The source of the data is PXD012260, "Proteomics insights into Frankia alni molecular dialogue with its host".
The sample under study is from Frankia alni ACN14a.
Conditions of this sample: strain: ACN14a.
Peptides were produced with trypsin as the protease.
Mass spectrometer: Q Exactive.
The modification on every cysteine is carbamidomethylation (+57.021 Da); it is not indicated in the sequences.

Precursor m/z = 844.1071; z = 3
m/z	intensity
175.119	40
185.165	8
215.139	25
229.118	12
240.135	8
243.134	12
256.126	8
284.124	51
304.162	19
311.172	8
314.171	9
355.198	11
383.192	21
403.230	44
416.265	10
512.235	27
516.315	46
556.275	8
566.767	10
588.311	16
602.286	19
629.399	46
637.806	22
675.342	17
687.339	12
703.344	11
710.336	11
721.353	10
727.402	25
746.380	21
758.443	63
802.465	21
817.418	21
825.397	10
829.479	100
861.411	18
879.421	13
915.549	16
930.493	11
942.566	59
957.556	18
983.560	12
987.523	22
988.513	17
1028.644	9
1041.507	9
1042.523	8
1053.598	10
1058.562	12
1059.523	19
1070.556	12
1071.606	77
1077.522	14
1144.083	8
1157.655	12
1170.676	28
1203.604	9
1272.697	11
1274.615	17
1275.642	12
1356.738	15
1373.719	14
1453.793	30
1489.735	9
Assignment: AVSAGTSFGTPTPGEVELAELIVER
Chance of being right: 99%
Modified residues: none | Elemental formula: C111H180N28O39 | Precursor error: +1.3 ppm | Protein's organism: Frankia alni
Matched peaks:
m/z 829.479: y_7
m/z 1071.606: y_9
m/z 758.443: y_6
m/z 942.566: y_8
m/z 284.124: internal PGE
m/z 629.399: y_5
m/z 516.315: y_4
m/z 403.230: y_3
m/z 175.119: y_1
m/z 1453.793: y_13
m/z 1170.676: y_10
m/z 512.235: internal PGEVE
m/z 215.139: internal EL-CO
m/z 727.402: y_13++
m/z 383.192: internal PGEV
m/z 304.162: y_2
m/z 861.411: b_10-H2O
m/z 1356.738: y_12
m/z 1077.522: b_12
m/z 879.421: b_10
m/z 243.134: internal EL
m/z 229.118: internal EV
m/z 703.344: b_8-H2O
m/z 721.353: b_8
m/z 1053.598: y_9-H2O
m/z 314.171: internal ELA
m/z 240.135: b_3-H2O
m/z 311.172: b_4-H2O
m/z 556.275: b_7-H2O
Another precursor seems to contribute: GGNSTDELICLILQR/2 at m/z 844.94, with y_3 416.265, y_6 802.465, y_7 915.549, y_10 1272.697